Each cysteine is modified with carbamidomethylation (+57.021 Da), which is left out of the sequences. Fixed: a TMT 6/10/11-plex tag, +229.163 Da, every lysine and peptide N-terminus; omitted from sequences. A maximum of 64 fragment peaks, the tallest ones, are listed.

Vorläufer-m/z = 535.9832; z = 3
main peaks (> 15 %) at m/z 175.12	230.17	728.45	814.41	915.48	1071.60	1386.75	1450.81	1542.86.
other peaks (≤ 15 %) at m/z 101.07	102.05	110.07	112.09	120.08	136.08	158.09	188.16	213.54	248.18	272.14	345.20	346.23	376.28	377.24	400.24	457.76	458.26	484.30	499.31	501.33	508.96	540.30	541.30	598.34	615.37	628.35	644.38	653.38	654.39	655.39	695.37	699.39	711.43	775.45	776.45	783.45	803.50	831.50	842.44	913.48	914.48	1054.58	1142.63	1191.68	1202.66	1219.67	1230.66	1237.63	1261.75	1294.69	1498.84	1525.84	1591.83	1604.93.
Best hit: DKEPGSFIVR
Est. probability: 90%
Next best: none in contention
Modifications: only the fixed ones
Elemental formula: C67[13C]8H122N16[15N]2O20
Mass error: -0.9 ppm
Share of listed intensity explained: 20%
Backbone bonds with an ion: 4 of 9
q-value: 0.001
Fragment assignments:
y1	175.12
y7	775.45
y9	1261.75
b1	345.20
b3	831.50
b7	1219.67
y1-NH3	158.09
a3	803.50
a7	1191.68
immonium E	102.05
immonium R-NH3	112.09
immonium F	120.08
cleaved tag	230.17

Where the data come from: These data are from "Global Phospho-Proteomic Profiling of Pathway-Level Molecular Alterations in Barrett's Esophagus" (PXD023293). Sample species: Homo sapiens. Protein cleavage by trypsin. Instrument of acquisition: Q Exactive HF-X. Fragment peaks have been charge-reduced to 1+ wherever their charge could be determined.